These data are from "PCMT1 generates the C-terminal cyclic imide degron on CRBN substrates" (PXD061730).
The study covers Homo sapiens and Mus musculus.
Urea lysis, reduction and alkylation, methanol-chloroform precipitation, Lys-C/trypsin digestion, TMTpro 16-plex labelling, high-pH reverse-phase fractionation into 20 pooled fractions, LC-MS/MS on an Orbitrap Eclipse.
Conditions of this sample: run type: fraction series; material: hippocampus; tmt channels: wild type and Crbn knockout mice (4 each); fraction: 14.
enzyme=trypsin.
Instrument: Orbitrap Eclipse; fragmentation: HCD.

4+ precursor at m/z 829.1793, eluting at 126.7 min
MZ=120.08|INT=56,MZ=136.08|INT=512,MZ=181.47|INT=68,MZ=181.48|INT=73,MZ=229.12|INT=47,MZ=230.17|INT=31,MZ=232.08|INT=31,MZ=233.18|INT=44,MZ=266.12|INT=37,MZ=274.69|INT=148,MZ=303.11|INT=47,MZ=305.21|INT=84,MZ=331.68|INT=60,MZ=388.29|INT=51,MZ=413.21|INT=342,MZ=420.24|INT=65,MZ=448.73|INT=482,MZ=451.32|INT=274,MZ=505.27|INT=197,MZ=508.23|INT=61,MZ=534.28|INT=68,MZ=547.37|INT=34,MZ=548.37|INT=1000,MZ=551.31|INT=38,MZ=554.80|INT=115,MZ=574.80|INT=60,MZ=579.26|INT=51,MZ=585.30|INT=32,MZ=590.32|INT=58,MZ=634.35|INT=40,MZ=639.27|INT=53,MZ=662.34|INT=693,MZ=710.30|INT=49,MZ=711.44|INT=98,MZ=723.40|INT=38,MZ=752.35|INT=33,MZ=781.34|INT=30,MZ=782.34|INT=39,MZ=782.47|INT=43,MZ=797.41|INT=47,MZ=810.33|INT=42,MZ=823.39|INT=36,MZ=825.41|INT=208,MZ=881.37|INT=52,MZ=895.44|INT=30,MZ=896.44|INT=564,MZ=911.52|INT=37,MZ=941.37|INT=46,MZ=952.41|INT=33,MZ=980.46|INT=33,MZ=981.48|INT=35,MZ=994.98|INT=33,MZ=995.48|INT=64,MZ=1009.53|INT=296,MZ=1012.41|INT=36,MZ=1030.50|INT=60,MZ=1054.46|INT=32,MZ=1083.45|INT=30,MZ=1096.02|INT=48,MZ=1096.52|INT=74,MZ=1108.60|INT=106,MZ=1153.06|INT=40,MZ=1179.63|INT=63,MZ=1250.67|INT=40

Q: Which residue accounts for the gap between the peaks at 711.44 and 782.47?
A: The gap comes to 71.03. The residue that fits is alanine (A), residue mass 71.04.

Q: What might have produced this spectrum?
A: [+304.2071]-DGGQYALVAAC[+57.0215]AAGGQGHAMIVEAYPK[+304.2071]
Confidence in the match: confident, 99%

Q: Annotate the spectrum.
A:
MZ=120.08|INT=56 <?>,MZ=136.08|INT=512 <Imm-Y>,MZ=181.47|INT=68 <?>,MZ=181.48|INT=73 <?>,MZ=229.12|INT=47 <VE internal>,MZ=230.17|INT=31 <?>,MZ=232.08|INT=31 <AC[+57.0215] internal>,MZ=233.18|INT=44 <?>,MZ=266.12|INT=37 <GHA internal>,MZ=274.69|INT=148 <y2++>,MZ=303.11|INT=47 <AAC[+57.0215] internal>,MZ=305.21|INT=84 <intact tag>,MZ=331.68|INT=60 <?>,MZ=388.29|INT=51 <?>,MZ=413.21|INT=342 <?>,MZ=420.24|INT=65 <b1>,MZ=448.73|INT=482 <?>,MZ=451.32|INT=274 <y1>,MZ=505.27|INT=197 <?>,MZ=508.23|INT=61 <?>,MZ=534.28|INT=68 <b3>,MZ=547.37|INT=34 <?>,MZ=548.37|INT=1000 <y2>,MZ=551.31|INT=38 <?>,MZ=554.80|INT=115 <?>,MZ=574.80|INT=60 <?>,MZ=579.26|INT=51 <?>,MZ=585.30|INT=32 <?>,MZ=590.32|INT=58 <?>,MZ=634.35|INT=40 <a4>,MZ=639.27|INT=53 <?>,MZ=662.34|INT=693 <b4>,MZ=710.30|INT=49 <?>,MZ=711.44|INT=98 <y3>,MZ=723.40|INT=38 <?>,MZ=752.35|INT=33 <?>,MZ=781.34|INT=30 <?>,MZ=782.34|INT=39 <?>,MZ=782.47|INT=43 <y4>,MZ=797.41|INT=47 <a5>,MZ=810.33|INT=42 <?>,MZ=823.39|INT=36 <?>,MZ=825.41|INT=208 <b5>,MZ=881.37|INT=52 <?>,MZ=895.44|INT=30 <?>,MZ=896.44|INT=564 <b6>,MZ=911.52|INT=37 <y5>,MZ=941.37|INT=46 <?>,MZ=952.41|INT=33 <?>,MZ=980.46|INT=33 <?>,MZ=981.48|INT=35 <?>,MZ=994.98|INT=33 <b18++>,MZ=995.48|INT=64 <b18++ iso1>,MZ=1009.53|INT=296 <b7>,MZ=1012.41|INT=36 <?>,MZ=1030.50|INT=60 <b19++>,MZ=1054.46|INT=32 <?>,MZ=1083.45|INT=30 <?>,MZ=1096.02|INT=48 <b20++>,MZ=1096.52|INT=74 <b20++ iso1>,MZ=1108.60|INT=106 <b8>,MZ=1153.06|INT=40 <?>,MZ=1179.63|INT=63 <b9>,MZ=1250.67|INT=40 <b10>

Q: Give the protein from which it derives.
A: Trifunctional enzyme subunit beta, mitochondrial (Hadhb, Q99JY0, Mus musculus), residues 449 to 475.

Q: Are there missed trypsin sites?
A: No missed sites.

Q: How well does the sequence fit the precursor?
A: The calculated m/z equals 829.1793; accordingly, the error equals 0.0 ppm.